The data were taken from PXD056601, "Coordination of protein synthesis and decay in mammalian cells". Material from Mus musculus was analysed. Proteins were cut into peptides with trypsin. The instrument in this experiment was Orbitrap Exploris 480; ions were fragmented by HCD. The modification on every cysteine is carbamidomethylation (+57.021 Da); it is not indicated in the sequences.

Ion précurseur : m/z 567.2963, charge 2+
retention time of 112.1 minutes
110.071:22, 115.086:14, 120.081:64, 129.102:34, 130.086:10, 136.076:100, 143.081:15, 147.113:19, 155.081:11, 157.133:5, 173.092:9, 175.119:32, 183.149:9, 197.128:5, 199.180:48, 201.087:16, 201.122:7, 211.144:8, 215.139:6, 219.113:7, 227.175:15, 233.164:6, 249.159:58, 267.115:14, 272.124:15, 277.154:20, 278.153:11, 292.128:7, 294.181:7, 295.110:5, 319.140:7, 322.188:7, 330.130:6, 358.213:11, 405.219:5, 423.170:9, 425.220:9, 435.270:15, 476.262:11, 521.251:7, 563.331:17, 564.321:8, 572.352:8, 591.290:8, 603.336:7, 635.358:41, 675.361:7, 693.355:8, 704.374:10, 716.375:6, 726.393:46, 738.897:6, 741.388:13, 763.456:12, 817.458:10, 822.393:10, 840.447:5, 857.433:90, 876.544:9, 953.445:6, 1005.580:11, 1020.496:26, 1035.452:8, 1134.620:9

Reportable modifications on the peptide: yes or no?
No reportable modification.

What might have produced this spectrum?
* LYMYQLFR - very strong

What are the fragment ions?
120.081 (imm. F), 136.076 (imm. Y), 175.119 (y1), 249.159 (a2), 267.115 (internal YM-CO), 277.154 (b2), 292.128 (internal YQ), 295.110 (internal YM), 322.188 (y2), 423.170 (internal MYQ), 435.270 (y3), 563.331 (y4), 726.393 (y5), 857.433 (y6), 1020.496 (y7)

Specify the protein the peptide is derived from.
Glycogen synthase kinase-3 beta (Gsk3b, Q9WV60), residues 160 to 167.